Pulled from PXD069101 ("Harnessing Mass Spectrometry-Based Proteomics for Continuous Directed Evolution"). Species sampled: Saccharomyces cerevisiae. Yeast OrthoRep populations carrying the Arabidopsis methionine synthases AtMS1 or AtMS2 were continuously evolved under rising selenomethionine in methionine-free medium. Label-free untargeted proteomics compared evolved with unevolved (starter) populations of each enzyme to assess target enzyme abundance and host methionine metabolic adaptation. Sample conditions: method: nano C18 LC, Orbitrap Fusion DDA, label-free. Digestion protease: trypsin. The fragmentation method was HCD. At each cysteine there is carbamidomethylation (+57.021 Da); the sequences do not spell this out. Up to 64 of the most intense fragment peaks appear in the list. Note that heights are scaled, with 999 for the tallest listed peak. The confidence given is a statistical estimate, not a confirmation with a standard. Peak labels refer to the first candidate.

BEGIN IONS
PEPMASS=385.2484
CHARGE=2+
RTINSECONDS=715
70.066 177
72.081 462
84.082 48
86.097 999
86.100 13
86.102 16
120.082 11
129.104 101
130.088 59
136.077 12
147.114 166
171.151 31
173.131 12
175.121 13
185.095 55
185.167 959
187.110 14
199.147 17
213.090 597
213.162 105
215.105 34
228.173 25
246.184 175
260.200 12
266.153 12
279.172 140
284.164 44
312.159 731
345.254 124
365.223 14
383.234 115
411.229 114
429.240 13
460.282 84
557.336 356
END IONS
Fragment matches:
y1 +K: 147.114
y2 +V: 246.184
y3 +V: 345.254
y4 +D: 460.282
y5 +P: 557.336
y5++: 279.172
b2 +VI: 213.162
y1-H2O: 129.104
y1-NH3: 130.088
y2-H2O: 228.173
a2: 185.167
internal VV-CO: 171.151
internal PD-CO: 185.095
internal DV-CO: 187.110
internal VV: 199.147
internal PD: 213.090
internal DV: 215.105
internal PDV: 312.159
internal PDVV: 411.229
imm P: 70.066
imm V: 72.081
imm K-NH3: 84.082
imm L/I: 86.097
Interpretation: VIPDVVK
Certainty: confident
Lower-ranked matches: none
Elemental formula: C36H64N8O10; Calculated mass: 768.4745 Da; Matched intensity: 95%; Backbone bonds with an ion: 5 of 6; From protein: Pyruvate decarboxylase isozyme 3 (PDC6, P26263); Protein's organism: Saccharomyces cerevisiae; Observed mass: 768.482 Da